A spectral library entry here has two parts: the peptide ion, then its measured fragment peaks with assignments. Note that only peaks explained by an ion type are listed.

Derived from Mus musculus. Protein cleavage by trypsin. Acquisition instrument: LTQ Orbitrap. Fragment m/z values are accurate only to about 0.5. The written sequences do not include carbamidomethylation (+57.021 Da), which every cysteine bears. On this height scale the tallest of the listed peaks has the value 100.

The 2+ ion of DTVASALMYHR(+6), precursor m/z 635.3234
298.06 20 b3-18
318.33 18 y2
387.04 17 b4
456.01 15 b5-18
477.64 28 y8^2
481.24 52 y3
545.02 19 b6
612.17 99 y4
613.21 17 y4+i
626.33 73 precursor-18^2
725.38 63 y5
789.07 14 b8
796.39 61 y6
883.45 100 y7
954.27 70 y8
1053.42 12 y9
1089.24 25 b10
Reliability: very high, 99%